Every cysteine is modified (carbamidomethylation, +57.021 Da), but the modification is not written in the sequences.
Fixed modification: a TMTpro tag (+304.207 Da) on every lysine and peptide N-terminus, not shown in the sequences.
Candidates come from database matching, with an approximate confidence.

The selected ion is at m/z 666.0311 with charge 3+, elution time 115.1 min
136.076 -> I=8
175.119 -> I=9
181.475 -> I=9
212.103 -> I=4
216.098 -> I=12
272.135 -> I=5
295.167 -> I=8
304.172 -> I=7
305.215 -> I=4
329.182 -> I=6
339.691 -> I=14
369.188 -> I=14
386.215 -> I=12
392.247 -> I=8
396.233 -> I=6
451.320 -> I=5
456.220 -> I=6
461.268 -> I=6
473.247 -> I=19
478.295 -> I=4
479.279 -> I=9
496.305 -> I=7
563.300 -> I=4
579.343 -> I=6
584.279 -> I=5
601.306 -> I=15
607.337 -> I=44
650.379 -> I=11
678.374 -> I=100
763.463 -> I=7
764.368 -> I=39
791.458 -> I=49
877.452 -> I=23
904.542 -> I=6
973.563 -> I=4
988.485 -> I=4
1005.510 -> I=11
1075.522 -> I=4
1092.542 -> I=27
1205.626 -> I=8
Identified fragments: 136.076 Y immonium, 175.119 y1, 212.103 internal PN, 216.098 internal SQ, 272.135 y2-17, 305.215 intact tag, 329.182 internal LSQ, 369.188 y3-17, 386.215 y3, 392.247 b1, 456.220 y4-17, 461.268 b2-18, 473.247 y4, 479.279 b2, 579.343 a3, 584.279 y5-17, 601.306 y5, 607.337 b3, 650.379 a4, 678.374 b4, 763.463 a5, 764.368 y6, 791.458 b5, 877.452 y7, 904.542 b6, 973.563 b7-18, 988.485 y8-17, 1005.510 y8, 1075.522 y9-17, 1092.542 y9, 1205.626 y10
Assignment: SSQALLSQLYQSPNR
Conf.: 99%
Calculated monoisotopic mass: 1995.0710 Da | Bonds covered: 13 of 14 | Neutral mass: 1995.071 Da | Order taken from the database: P13-N14

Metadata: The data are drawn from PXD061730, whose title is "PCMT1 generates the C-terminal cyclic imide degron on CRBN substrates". Species listed for the study: Homo sapiens and Mus musculus. The proteins were cleaved with trypsin. The spectra come from Orbitrap Eclipse, and fragmentation was by HCD.